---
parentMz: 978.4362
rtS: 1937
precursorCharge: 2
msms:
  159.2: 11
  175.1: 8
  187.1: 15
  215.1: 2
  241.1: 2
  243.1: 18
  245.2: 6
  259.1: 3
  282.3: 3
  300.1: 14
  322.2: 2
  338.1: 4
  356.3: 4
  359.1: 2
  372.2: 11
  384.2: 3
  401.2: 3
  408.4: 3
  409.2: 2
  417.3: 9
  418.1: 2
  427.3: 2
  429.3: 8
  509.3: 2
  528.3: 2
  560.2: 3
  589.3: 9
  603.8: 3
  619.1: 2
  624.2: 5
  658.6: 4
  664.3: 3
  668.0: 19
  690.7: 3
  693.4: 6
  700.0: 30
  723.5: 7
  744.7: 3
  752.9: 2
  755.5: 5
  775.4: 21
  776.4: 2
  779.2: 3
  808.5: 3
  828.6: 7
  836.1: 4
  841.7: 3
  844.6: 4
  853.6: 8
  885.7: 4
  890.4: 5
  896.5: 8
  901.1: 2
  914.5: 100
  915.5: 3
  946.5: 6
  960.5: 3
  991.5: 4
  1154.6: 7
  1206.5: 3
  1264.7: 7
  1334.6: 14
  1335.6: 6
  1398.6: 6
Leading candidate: SVLEEPM(ox)YTDGEGDRNK 99%
PTMs: oxidation on M7
Calculated monoisotopic mass: 1954.8578 Da
Precursor error: +0.0 ppm
Species: Mycolicibacterium smegmatis
Neutral mass: 1954.858 Da
Order not shown by the fragments: S1-V2, P6-M7, G11-E12, G13-D14, R15-K17
Peak assignments: 417.3 [y3], 589.3 [y5], 775.4 [y7], 890.4 [y8], 991.5 [y9], 1154.6 [y10], 1398.6 [y12], 700.0 [y12^2+], 187.1 [b2], 300.1 [b3], 429.3 [b4], 243.1 [y2-18], 282.3 [b3-18], 896.5 [b16-18^2+], 159.2 [a2], 401.2 [a4], 418.1 [y3 isotope], 776.4 [y7 isotope]

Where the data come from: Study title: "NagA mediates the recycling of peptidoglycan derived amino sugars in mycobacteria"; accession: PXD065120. The origin of the sample is Mycolicibacterium smegmatis. Recorded for this sample: material: whole cells; medium: Middlebrook 7H9; time: mid-exponential phase (OD600 0.8); genotype: wild type. Protease for the digest: trypsin. For these measurements the instrument was Orbitrap Fusion. The fragment scans are low resolution (about ±0.5 m/z).